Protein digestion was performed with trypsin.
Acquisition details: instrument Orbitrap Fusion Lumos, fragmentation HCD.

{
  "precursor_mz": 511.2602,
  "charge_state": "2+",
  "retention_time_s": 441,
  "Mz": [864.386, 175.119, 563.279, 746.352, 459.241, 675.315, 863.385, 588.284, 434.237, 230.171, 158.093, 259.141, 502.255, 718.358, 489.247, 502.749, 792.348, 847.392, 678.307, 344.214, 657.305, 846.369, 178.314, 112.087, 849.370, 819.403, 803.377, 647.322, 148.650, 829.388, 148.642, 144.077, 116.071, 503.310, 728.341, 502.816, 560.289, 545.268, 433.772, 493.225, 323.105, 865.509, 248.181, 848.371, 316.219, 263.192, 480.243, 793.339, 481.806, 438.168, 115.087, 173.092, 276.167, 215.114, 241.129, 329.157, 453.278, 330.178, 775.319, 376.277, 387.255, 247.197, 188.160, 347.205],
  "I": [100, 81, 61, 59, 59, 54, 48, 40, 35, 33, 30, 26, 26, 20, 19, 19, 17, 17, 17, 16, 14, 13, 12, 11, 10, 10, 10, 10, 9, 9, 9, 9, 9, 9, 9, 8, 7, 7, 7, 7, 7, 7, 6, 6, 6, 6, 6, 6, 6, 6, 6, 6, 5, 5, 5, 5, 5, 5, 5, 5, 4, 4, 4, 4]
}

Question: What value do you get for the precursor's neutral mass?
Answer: 1020.506 Da, obtained as 2 × (m/z − 1.00728).

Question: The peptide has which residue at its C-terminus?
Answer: R (arginine).

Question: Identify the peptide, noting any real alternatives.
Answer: [TMT6plex]-NDESATR
Posterior probability: 99%
Close rivals: none

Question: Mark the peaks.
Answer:
- y1, 175.119
- y5, 563.279
- b5, 746.352
- b2, 459.241
- b4, 675.315
- b3, 588.284
- y4, 434.237
- cleaved tag, 230.171
- y1-17, 158.093
- y2-17, 259.141
- p-18(2+), 502.255
- a5, 718.358
- p-17(2+), 502.749
- y6, 678.307
- b1, 344.214
- b4-18, 657.305
- imm. R-17, 112.087
- a4, 647.322
- b6-18, 829.388
- b5-18, 728.341
- a3, 560.289
- y5-18, 545.268
- a1, 316.219
- internal AT, 173.092
- y2, 276.167
- y3-17, 330.178
- y3, 347.205